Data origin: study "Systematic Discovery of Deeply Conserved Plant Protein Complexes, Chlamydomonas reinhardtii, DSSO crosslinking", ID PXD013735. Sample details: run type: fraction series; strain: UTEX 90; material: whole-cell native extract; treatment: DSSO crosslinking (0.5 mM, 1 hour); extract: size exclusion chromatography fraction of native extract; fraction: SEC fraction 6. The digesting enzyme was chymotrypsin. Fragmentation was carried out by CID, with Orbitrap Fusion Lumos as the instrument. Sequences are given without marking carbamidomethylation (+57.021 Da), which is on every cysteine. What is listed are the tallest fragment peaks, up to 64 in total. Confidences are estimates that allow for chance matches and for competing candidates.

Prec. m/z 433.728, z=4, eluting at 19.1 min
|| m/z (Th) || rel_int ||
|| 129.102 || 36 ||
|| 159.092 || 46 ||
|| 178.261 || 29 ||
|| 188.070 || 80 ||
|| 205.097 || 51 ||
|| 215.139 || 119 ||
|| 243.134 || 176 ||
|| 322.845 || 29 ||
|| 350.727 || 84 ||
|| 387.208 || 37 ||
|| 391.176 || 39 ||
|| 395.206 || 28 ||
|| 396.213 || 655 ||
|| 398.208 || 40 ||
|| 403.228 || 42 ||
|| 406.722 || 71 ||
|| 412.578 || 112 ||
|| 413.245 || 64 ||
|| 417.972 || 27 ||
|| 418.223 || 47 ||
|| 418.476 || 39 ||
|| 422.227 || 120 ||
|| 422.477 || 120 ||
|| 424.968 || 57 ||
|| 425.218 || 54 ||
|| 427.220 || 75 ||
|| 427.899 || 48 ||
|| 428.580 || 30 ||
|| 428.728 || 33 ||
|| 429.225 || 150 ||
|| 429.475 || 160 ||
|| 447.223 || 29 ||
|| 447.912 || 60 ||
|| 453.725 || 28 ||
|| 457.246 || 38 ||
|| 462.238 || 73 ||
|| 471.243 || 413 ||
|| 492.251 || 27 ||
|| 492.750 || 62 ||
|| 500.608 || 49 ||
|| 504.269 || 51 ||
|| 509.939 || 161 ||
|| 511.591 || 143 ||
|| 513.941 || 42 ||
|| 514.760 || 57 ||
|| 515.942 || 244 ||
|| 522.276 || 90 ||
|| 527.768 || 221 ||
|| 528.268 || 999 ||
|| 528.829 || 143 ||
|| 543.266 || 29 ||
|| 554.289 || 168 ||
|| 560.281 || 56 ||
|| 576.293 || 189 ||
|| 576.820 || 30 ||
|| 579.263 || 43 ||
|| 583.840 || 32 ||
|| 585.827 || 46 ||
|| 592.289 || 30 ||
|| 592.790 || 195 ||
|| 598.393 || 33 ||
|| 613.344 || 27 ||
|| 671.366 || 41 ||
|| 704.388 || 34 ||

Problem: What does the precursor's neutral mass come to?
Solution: M = (m/z − 1.00728) × 4 = 1730.883 Da.

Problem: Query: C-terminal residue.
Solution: Tryptophan, i.e. W.

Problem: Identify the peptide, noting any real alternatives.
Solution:
1) AKRAGEAQESKGKWW	0.99

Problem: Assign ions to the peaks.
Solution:
* 205.097 = y1
* 391.176 = y2
* 576.293 = y4
* 704.388 = y5
* 396.213 = y6 2+
* 560.281 = y9 2+
* 511.591 = y13 3+
* 554.289 = y14 3+
* 613.344 = b6
* 406.722 = b8 2+
* 471.243 = b9 2+
* 514.760 = b10 2+
* 671.366 = b13 2+
* 447.912 = b13 3+
* 509.939 = b14 3+
* 387.208 = y6-H2O 2+
* 398.208 = b8-NH3 2+
* 462.238 = b9-H2O 2+
* 429.225 = parent-H2O 4+
* 429.475 = parent-NH3 4+
* 159.092 = immonium W

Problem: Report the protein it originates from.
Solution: ATP syntase-associated protein ASA1 (Asa1, Q85KI7), residues 117 to 131 (other genes whose proteins hold it: 1).

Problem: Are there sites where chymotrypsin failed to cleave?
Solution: The count is 1, after W14.